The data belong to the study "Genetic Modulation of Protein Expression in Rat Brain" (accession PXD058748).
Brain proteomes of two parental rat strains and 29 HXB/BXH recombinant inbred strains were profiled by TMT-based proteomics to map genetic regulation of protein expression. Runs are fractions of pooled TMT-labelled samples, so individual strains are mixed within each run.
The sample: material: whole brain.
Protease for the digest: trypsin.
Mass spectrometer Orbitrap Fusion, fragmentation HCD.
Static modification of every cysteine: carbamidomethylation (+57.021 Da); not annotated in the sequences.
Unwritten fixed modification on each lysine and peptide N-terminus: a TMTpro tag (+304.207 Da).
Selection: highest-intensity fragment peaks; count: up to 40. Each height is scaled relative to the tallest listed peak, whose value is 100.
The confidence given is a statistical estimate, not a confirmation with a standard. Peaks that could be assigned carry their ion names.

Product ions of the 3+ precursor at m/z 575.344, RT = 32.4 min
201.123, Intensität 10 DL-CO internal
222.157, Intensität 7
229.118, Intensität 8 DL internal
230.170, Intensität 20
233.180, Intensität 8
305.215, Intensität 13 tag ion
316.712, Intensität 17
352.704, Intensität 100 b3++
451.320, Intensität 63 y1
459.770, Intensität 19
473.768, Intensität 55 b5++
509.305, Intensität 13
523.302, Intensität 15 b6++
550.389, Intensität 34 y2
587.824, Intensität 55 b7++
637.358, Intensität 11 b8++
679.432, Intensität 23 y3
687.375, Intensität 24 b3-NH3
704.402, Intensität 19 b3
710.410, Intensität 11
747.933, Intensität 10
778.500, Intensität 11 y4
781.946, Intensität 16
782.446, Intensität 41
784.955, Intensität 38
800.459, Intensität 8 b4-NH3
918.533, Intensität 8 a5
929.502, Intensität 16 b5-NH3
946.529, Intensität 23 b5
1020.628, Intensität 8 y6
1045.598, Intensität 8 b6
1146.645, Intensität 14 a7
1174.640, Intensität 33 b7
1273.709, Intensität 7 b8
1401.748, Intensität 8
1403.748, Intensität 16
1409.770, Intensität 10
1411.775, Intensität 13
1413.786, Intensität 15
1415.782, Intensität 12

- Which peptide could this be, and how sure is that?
  RQDLEVEVK
Match confidence: very strong

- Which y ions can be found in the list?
  y1, y2, y3, y4 and y6.

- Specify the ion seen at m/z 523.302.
  m/z 523.302 is labelled b6++, which refers to the first 6 residues (RQDLEV), charge 2+.

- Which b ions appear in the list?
  b3, b5, b6, b7 and b8.